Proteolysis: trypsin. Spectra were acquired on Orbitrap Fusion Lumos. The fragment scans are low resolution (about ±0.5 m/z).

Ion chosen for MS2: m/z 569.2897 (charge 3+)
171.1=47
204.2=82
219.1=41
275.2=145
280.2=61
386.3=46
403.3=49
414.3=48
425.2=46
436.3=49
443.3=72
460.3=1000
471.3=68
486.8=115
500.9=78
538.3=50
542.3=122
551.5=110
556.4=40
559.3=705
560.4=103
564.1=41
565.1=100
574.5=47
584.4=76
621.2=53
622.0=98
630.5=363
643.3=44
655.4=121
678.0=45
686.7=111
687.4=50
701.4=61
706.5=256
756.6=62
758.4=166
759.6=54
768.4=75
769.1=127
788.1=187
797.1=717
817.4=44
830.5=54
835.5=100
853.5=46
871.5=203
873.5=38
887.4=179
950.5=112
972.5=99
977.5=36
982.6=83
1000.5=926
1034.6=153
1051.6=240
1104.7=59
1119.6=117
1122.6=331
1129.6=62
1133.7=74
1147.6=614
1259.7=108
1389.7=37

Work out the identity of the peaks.
- y2+, 204.2
- y3+, 275.2
- y4+, 403.3
- y5+, 460.3
- y6+, 559.3
- y6++, 280.2
- y7+, 706.5
- y8+, 835.5
- y9+, 950.5
- y10+, 1051.6
- y11+, 1122.6
- y12+, 1259.7
- y12++, 630.5
- y13++, 686.7
- y14++, 768.4
- y15++, 797.1
- b2+, 171.1
- b5+, 584.4
- b6+, 655.4
- b7+, 756.6
- b8+, 871.5
- b8++, 436.3
- b9+, 1000.5
- b9++, 500.9
- b10+, 1147.6
- b10++, 574.5
- y4-NH3+, 386.3
- y5-NH3+, 443.3
- y6-NH3+, 542.3
- y10-NH3+, 1034.6
- y11-H2O+, 1104.7
- y13-H2O++, 678.0
- y15-H2O++, 788.1
- b8-H2O+, 853.5
- b10-H2O+, 1129.6
- a5+, 556.4
- a9+, 972.5
- a10+, 1119.6
- y6+ isotope, 560.4

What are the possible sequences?
1. LGYLHATDEFVGQAGK, near certain, 99%

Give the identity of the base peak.
m/z 460.3: y5+, the last 5 residues (GQAGK), charge 1+.

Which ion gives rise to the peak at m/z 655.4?
m/z 655.4 is assigned as b6+, that is, the first 6 residues (LGYLHA), charge 1+.